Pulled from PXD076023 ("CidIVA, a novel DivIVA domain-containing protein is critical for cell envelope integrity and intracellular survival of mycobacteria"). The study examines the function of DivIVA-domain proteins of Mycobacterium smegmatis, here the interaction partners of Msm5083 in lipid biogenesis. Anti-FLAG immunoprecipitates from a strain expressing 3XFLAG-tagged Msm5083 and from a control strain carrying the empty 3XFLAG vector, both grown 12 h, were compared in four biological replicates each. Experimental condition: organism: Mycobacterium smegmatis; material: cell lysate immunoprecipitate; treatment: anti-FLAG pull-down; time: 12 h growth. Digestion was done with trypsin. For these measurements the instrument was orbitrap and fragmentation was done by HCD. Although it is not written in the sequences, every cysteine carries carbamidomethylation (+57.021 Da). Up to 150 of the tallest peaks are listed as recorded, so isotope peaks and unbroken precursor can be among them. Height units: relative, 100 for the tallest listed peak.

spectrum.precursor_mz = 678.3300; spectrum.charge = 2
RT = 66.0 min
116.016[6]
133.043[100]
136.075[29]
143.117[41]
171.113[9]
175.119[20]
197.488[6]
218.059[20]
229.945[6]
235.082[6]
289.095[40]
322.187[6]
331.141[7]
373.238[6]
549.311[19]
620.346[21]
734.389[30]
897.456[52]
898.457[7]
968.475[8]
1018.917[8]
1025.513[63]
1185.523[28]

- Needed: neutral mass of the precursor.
  The neutral mass is 1354.645 Da, from (m/z − 1.00728) × 2.

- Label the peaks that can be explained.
  immonium C(cam) 133.043, immonium Y 136.075, a2 143.117, b2 171.113, y1 175.119, internal CG 218.059, internal CGA 289.095, y2 322.187, b3 331.141, y4 549.311, y5 620.346, y6 734.389, y7 897.456, y7 iso1 898.457, y9 1025.513

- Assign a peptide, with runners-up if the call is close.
  GLCGAYNANIFR
ID confidence: 99%

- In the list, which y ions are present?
  y1, y2, y4, y5, y6, y7 and y9.

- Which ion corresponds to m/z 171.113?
  The identity of the m/z 171.113 peak is b2: the first 2 residues (GL), charge 1+.

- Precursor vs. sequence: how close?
  The error is +0.2 ppm, given a calculated m/z of 678.3299.